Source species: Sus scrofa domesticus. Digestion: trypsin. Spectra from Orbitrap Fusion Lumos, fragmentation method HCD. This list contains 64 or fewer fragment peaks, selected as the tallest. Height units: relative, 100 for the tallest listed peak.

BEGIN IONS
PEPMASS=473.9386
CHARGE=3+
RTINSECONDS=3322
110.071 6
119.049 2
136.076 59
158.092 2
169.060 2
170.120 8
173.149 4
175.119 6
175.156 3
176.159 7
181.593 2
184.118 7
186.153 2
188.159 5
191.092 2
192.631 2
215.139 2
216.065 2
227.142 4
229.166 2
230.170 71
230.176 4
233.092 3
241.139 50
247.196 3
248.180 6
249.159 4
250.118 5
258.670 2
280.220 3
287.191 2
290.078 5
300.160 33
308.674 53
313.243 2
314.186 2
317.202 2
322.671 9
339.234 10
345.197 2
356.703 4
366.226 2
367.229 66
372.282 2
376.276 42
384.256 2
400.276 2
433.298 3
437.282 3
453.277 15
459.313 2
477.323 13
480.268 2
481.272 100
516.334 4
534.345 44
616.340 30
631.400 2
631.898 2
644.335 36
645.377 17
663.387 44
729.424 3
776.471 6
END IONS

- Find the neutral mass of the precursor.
  That works out to 1418.794 Da: (m/z − 1.00728) × 3.

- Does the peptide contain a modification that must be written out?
  Yes - a TMT 6/10/11-plex tag on the N-terminus and a TMT 6/10/11-plex tag on K8.

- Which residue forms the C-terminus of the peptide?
  K, lysine.

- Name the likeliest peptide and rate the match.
  1) [TMT6plex]-HNYIEGTK[TMT6plex]: 0.99

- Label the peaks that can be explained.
  376.276 (y(1)) | 477.323 (y(2)) | 534.345 (y(3)) | 663.387 (y(4)) | 776.471 (y(5)) | 367.229 (b(1)) | 184.118 (b(1)²⁺) | 481.272 (b(2)) | 241.139 (b(2)²⁺) | 644.335 (b(3)) | 322.671 (b(3)²⁺) | 459.313 (y(2)-H2O) | 516.334 (y(3)-H2O) | 258.670 (y(3)-H2O²⁺) | 645.377 (y(4)-H2O) | 339.234 (a(1)) | 453.277 (a(2)) | 616.340 (a(3)) | 110.071 (H immonium) | 136.076 (Y immonium) | 230.170 (tag ion)